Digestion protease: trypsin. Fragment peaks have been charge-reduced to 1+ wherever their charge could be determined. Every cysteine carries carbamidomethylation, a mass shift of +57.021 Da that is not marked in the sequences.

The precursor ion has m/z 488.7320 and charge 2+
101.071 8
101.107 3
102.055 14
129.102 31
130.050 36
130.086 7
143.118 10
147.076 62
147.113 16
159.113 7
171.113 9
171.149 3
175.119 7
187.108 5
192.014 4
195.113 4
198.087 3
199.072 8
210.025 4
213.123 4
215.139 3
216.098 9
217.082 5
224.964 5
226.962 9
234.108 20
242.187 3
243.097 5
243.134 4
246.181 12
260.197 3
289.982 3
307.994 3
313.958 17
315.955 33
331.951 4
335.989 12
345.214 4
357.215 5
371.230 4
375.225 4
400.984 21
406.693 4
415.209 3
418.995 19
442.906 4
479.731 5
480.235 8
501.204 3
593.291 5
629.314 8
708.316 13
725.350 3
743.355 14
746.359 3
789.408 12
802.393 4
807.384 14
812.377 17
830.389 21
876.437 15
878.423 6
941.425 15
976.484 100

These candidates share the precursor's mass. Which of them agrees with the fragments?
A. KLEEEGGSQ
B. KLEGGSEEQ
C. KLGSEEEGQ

Option A.

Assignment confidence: almost certain
Ions assigned:
101.071: Q immonium
101.107: a1
102.055: E immonium
130.050: y1-NH3
147.076: y1
216.098: y2-H2O
217.082: y2-NH3
234.108: y2
242.187: b2
371.230: b3
406.693: b8-H2O++
479.731: precursor-H2O++
629.314: b5
725.350: b7-H2O
743.355: b7
802.393: a8
812.377: b8-H2O
830.389: b8